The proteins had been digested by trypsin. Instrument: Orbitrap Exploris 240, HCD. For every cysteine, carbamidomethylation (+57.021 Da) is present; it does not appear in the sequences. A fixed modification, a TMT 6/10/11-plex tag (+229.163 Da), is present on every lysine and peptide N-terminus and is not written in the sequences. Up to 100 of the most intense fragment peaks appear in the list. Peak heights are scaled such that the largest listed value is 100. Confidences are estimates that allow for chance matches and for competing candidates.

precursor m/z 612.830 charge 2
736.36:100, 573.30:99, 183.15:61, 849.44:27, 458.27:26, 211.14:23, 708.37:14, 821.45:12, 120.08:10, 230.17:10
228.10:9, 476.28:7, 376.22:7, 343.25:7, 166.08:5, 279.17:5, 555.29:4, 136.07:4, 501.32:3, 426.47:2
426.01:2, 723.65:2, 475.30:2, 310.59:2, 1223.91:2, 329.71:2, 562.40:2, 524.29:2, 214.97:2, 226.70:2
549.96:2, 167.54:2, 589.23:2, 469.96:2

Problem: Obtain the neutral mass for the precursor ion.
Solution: The m/z less the proton mass (1.00728), all multiplied by 2, is 1223.645 Da.

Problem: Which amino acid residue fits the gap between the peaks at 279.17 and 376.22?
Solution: Observed difference: 97.05. Matching residue: proline (P). Residue mass: 97.05.

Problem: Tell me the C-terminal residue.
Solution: F, that is, phenylalanine.

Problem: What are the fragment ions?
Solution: 120.08 F immonium | 136.07 Y immonium | 166.08 y1+ | 183.15 IP-CO internal | 211.14 IP internal | 230.17 tag ion | 279.17 y2+ | 343.25 b1+ | 376.22 y3+ | 458.27 b2+ | 555.29 b3-H2O+ | 573.30 b3+ | 708.37 a4+ | 736.36 b4+ | 821.45 a5+ | 849.44 b5+

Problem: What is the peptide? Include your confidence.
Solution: IDN(deam)YIPIF
Probability correct: 99%

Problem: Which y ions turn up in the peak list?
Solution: y1, y2 and y3.

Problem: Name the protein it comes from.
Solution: V-type proton ATPase subunit d 1 (Atp6v0d1, P51863), residues 344 to 351.

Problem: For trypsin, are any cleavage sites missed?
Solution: No missed cleavages.

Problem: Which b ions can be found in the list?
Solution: b1, b2, b3, b4 and b5.